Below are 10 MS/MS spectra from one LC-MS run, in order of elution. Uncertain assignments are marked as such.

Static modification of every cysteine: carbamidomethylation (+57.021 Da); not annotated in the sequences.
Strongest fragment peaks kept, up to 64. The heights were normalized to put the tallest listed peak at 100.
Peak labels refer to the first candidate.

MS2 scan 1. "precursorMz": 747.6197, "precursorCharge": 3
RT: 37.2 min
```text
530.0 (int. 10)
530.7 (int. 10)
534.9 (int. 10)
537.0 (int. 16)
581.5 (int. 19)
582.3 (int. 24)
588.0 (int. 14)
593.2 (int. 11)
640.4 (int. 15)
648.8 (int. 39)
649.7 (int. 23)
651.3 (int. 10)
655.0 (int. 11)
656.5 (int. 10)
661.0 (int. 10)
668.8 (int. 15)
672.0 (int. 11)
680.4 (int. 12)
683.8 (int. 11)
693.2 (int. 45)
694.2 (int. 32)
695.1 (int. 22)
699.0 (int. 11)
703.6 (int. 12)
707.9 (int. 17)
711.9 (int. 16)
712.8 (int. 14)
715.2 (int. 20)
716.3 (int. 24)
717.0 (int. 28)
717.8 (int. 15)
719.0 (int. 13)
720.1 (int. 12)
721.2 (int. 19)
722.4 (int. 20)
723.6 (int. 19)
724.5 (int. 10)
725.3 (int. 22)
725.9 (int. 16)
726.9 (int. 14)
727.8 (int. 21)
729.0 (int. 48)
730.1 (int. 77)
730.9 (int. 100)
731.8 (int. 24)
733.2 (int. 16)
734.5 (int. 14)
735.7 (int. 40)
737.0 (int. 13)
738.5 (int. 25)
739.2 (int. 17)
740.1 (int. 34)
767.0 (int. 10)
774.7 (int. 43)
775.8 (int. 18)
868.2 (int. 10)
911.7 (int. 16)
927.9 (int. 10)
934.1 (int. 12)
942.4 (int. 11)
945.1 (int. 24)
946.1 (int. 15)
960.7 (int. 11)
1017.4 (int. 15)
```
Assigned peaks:
693.2: y6
774.7: b13^2+
648.8: y11^2+
942.4: y16^2+
530.7: b9^2+
Best match: ENNPCCGIDCNDVGTNDMR (prob. 60%)

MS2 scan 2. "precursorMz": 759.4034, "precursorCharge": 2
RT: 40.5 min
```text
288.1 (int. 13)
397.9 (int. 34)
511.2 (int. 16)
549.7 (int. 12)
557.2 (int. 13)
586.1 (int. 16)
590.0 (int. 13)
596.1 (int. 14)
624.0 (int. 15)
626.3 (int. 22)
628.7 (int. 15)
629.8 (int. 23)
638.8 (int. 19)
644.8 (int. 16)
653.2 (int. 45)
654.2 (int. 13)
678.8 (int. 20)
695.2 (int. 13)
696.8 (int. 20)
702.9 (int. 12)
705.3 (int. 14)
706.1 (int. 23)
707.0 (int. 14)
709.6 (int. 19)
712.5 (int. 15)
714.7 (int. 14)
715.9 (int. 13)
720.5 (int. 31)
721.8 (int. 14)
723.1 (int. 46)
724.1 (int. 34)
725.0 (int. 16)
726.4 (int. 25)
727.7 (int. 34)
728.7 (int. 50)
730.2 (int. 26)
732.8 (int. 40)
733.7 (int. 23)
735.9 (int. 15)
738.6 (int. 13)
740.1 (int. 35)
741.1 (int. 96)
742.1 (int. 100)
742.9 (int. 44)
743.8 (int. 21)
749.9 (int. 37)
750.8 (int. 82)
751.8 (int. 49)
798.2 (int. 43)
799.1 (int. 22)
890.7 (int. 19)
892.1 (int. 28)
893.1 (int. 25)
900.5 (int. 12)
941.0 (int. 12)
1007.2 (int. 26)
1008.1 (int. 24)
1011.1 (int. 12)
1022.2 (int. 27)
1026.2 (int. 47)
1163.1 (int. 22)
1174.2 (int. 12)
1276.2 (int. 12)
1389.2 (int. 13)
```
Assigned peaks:
750.8: parent-H2O^2+
1007.2: y8
626.3: b6
638.8: y11^2+
511.2: b5
Best match: KLLGVDSWENTQK (prob. 90%)

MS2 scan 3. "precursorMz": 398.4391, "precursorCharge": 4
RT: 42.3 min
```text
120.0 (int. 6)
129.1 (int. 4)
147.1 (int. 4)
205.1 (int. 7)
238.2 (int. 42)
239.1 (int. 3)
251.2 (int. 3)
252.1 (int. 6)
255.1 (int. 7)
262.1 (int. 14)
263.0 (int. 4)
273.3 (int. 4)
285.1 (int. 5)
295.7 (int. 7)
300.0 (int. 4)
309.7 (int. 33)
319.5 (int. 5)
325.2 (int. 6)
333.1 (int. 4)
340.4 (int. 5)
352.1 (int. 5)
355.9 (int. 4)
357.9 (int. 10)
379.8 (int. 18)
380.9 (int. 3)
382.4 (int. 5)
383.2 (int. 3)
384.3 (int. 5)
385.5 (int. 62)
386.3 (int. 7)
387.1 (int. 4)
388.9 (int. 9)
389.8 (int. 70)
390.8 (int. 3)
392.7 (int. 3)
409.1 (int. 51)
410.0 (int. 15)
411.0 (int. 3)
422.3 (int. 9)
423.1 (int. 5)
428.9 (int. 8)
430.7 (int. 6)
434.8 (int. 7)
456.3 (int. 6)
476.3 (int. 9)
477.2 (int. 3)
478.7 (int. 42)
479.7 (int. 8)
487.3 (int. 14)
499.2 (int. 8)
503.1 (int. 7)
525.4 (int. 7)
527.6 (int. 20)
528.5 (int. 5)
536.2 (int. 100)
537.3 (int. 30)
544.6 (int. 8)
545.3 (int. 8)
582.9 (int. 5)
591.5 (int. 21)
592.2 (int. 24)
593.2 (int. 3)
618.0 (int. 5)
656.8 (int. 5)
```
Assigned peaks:
409.1: y3
309.7: b5^2+
592.2: b10^2+
527.6: b9^2+
410.0: y3 iso1
262.1: y2
487.3: y8^2+
544.6: y9^2+
503.1: b4
285.1: b2
147.1: y1
Best match: FHAFDLHEGQFDK (prob. 99%)

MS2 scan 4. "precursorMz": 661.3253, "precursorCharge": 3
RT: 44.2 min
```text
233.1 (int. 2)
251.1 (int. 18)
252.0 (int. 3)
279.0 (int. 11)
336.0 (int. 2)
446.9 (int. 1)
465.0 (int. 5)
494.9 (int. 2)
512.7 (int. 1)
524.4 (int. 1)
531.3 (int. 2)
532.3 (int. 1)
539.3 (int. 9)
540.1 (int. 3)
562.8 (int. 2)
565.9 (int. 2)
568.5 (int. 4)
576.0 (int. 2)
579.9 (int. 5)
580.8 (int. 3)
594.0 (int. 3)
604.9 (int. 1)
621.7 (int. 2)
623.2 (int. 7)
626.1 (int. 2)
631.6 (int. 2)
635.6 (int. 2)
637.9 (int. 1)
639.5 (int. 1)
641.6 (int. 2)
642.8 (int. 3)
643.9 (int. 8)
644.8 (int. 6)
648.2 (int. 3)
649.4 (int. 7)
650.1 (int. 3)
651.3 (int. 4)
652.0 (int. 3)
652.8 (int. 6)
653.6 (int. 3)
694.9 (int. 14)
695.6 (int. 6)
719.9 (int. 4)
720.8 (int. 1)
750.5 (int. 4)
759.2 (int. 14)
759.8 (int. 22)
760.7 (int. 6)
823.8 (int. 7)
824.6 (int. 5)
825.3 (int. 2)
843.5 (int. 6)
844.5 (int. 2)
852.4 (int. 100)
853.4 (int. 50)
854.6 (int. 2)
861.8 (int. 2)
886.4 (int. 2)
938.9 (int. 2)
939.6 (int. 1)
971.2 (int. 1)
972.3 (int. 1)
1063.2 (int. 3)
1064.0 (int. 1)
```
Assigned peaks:
852.4: y15^2+
759.8: y13^2+
251.1: a2
694.9: y12^2+
279.0: b2
823.8: y14^2+
579.9: y10^2+
465.0: b4
594.0: b5
861.8: b15^2+
494.9: y8^2+
336.0: b3
Best match: DYGEETEGLHVVQQHIK (prob. 99%)

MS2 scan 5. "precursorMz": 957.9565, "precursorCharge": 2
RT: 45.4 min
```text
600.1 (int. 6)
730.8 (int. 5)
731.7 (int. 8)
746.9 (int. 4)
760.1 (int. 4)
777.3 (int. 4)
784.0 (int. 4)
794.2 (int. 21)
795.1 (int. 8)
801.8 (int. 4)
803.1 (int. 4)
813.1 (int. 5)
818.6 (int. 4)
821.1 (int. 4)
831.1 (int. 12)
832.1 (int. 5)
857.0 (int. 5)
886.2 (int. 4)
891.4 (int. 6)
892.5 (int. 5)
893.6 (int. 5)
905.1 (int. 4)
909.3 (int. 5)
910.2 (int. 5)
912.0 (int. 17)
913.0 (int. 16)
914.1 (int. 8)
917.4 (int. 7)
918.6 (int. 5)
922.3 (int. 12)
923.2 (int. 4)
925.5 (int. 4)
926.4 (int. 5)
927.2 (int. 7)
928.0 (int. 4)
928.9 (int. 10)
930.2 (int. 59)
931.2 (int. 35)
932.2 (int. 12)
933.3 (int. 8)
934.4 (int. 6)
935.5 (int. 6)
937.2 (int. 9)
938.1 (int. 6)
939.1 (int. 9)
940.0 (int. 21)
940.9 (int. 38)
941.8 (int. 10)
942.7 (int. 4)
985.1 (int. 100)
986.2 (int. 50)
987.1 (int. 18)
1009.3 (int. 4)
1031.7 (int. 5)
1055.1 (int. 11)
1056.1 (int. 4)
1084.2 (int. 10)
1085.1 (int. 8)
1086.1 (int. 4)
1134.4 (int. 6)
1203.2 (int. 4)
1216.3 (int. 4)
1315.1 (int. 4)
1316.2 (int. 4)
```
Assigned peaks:
985.1: y8
930.2: b9
986.2: y8 iso1
931.2: b9 iso1
912.0: b9-H2O
922.3: y16^2+
831.1: b8
1084.2: y9
1085.1: y9 iso1
600.1: y5
832.1: b8 iso1
813.1: b8-H2O
1009.3: b10-H2O
760.1: y6
Best match: AAQCTADLVPQCPDQLK (prob. 85%)

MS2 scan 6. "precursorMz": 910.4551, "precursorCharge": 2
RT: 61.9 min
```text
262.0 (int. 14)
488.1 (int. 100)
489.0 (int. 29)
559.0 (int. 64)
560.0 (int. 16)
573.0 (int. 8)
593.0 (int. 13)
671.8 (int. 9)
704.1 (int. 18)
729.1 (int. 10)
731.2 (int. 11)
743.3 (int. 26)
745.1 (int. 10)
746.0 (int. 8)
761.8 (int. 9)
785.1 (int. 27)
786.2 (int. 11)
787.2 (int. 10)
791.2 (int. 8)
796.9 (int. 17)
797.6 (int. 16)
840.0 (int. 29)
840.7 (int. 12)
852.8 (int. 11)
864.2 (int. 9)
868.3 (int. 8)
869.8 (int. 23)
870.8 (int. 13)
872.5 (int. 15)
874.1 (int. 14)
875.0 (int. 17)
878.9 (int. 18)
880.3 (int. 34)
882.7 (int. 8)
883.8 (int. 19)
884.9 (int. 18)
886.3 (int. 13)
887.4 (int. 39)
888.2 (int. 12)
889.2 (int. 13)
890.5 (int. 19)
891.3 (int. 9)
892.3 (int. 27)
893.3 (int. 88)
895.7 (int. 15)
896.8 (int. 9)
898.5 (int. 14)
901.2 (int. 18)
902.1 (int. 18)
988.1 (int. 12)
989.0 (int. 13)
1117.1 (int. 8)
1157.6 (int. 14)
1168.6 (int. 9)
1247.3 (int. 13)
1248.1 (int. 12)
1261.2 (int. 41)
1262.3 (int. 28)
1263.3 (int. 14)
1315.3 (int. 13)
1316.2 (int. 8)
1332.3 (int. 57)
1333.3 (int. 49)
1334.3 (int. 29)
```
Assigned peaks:
488.1: y4
559.0: y5
1332.3: b13
1333.3: b13 iso1
1261.2: b12
489.0: y4 iso1
1262.3: b12 iso1
704.1: b6
560.0: y5 iso1
262.0: y2
1247.3: y12
988.1: y10
1248.1: y12 iso1
729.1: y7
573.0: b5
Best match: VNVLFMQSDGGLAPESR (prob. 99%)

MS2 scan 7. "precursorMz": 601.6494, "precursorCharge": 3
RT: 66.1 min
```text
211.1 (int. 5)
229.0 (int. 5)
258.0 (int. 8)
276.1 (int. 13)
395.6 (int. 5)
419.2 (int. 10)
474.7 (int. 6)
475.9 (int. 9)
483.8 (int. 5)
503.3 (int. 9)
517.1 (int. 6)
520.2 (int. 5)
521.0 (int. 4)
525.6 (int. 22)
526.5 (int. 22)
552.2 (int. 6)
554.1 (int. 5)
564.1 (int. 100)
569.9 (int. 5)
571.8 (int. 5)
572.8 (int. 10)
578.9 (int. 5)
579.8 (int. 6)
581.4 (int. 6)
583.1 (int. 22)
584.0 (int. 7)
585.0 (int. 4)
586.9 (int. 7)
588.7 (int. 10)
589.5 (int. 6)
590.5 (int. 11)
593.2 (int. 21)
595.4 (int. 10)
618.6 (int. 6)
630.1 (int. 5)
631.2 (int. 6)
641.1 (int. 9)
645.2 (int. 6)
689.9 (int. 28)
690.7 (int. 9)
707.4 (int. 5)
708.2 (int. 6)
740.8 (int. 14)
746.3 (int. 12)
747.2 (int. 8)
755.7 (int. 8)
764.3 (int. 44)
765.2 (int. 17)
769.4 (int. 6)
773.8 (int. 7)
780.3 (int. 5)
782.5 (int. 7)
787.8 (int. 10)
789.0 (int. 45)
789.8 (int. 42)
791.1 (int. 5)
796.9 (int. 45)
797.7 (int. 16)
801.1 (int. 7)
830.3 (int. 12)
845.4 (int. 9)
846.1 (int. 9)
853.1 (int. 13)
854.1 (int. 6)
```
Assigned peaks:
564.1: y14^3+
796.9: y13^2+
764.3: b13^2+
276.1: y2
419.2: b7^2+
845.4: y14^2+
475.9: b8^2+
258.0: y2-H2O
483.8: y8^2+
554.1: y4
211.1: b2
Best match: LPHIFQTLGLEYDEK (prob. 95%)

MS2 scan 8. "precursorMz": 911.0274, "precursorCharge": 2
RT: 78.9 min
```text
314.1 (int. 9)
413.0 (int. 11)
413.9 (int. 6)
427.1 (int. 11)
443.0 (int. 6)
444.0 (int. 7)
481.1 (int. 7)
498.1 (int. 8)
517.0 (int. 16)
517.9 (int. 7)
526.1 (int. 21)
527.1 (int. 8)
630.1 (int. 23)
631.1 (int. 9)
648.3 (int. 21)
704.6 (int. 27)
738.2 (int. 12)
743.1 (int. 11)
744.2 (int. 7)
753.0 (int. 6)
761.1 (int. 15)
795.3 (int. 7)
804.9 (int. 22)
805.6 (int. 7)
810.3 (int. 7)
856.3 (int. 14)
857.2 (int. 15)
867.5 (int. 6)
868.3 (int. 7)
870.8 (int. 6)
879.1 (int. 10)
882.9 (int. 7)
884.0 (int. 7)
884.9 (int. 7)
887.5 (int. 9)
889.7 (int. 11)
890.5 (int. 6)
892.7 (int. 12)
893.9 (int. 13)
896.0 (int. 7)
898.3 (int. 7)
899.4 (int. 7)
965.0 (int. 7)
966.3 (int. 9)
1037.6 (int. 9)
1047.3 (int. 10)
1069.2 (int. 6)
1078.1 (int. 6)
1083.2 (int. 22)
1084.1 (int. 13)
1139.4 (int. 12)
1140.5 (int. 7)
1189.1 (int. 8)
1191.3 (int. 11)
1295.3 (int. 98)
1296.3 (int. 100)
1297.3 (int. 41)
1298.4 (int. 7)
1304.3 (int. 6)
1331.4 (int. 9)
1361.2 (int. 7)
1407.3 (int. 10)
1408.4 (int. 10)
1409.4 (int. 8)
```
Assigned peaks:
1296.3: y12 iso1
1295.3: y12
704.6: y13^2+
630.1: y5
804.9: y15^2+
648.3: y12^2+
526.1: b5
517.0: y4
856.3: y7
743.1: y6
413.0: b4
1191.3: b12
631.1: y5 iso1
527.1: b5 iso1
498.1: a5
517.9: y4 iso1
744.2: y6 iso1
1069.2: y10
Best match: LVAELPEGGVLLLENVR (prob. 50%) or LVAEIPEGGVLLLENVR (prob. 50%)
Leucine and isoleucine cannot be told apart here.

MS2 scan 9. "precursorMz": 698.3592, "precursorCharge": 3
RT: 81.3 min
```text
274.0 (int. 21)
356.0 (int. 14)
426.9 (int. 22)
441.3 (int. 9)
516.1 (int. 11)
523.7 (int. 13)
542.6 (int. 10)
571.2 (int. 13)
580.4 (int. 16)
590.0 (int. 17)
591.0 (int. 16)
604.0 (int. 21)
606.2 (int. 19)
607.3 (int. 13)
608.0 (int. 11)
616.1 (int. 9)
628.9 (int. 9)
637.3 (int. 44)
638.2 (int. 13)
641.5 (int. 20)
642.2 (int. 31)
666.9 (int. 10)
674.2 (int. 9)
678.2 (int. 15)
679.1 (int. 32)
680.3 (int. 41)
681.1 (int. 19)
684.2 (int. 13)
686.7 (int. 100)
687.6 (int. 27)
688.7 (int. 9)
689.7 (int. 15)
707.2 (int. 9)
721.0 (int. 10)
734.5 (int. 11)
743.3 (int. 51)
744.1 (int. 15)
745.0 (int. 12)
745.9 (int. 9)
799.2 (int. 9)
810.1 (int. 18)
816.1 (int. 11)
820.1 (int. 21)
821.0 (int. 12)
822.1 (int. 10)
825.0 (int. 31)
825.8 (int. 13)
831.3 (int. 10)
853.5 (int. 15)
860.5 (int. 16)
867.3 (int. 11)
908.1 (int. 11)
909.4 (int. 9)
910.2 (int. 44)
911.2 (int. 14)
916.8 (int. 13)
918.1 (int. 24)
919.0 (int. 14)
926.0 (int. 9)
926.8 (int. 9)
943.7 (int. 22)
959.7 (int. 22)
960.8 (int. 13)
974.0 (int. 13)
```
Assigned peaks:
686.7: y12^2+
743.3: y13^2+
637.3: y11^2+
825.0: y14^2+
918.1: y8
426.9: b4-H2O
604.0: y5
820.1: b7
590.0: b5-H2O
919.0: y8 iso1
523.7: y9^2+
916.8: b16^2+ or y16-H2O^2+
821.0: b7 iso1
608.0: b5
867.3: b15^2+
721.0: b6
831.3: y7
926.0: y16^2+
Best match: ELMAYLVNLQSNLDEVNK (prob. 99%)

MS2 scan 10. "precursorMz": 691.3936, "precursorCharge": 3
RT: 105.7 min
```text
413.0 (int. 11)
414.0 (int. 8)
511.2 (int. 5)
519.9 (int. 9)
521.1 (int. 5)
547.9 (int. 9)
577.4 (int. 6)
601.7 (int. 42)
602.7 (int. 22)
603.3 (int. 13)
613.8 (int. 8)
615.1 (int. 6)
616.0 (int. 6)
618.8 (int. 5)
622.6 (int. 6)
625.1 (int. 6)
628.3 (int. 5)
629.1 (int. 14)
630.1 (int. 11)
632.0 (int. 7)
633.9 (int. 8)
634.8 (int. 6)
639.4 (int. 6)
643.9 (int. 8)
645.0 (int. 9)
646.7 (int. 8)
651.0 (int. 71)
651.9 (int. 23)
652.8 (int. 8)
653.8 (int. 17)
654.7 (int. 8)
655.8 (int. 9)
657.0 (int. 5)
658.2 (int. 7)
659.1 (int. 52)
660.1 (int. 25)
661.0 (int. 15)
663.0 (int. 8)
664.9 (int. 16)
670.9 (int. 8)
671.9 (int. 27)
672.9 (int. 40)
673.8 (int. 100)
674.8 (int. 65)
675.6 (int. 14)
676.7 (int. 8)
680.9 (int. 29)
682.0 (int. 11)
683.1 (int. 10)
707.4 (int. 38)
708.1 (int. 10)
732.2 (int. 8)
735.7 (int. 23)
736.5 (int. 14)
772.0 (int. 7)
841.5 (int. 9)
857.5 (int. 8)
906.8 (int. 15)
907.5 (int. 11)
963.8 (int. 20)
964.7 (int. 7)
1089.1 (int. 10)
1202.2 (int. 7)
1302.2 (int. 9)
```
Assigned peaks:
651.0: b13^2+
659.1: y7
601.7: b12^2+
707.4: b14^2+
660.1: y7 iso1
963.8: b20^2+
907.5: b19^2+
857.5: b18^2+
732.2: b7
670.9: y14^2+
Best match: YAVADVLVDAALVLGGDAVLK (prob. 90%)

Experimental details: The sample was digested using trypsin. Frag. method: CID. MS2 resolution: low (0.5 m/z tolerance).